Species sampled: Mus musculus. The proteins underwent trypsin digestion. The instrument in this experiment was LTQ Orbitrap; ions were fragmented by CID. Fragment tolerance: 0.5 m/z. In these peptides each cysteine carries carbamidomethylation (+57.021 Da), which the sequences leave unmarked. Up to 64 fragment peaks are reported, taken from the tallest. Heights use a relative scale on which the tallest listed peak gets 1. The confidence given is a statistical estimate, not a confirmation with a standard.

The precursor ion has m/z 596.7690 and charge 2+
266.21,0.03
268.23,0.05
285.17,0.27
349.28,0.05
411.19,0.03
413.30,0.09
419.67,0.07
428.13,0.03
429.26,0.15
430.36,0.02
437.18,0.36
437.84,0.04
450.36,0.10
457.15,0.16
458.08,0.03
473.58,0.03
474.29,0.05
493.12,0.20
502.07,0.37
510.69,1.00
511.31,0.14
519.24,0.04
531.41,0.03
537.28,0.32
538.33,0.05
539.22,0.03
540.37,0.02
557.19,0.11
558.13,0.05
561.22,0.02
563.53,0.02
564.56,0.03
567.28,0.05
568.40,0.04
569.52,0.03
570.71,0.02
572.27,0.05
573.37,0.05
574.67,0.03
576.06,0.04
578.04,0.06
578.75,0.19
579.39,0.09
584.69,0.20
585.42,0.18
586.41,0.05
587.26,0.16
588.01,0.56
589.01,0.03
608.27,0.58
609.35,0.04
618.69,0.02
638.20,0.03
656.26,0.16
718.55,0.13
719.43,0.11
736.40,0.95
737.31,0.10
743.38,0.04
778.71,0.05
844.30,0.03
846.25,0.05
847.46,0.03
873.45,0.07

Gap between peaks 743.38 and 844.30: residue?
The gap comes to 100.92. The residue that fits is threonine (T), residue mass 101.05.

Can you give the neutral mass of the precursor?
1191.523 Da, the result of (m/z minus 1.00728) times 2.

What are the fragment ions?
mz,ion
349.28,y3 +SSR
450.36,y4 +T
537.28,y5 +S
608.27,y6 +A
736.40,y7 +Q
873.45,y8 +H
437.18,y8^2+
510.69,y9^2+ +F
457.15,b4
656.26,b6 +QA
743.38,b7 +S
844.30,b8 +T
519.24,y5-H2O
567.28,b5-H2O
638.20,b6-H2O
429.26,a4
588.01,precursor-H2O^2+
458.08,b4 isotope
538.33,y5 isotope
609.35,y6 isotope
737.31,y7 isotope

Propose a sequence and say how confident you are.
- GDFHQASTSSR 0.99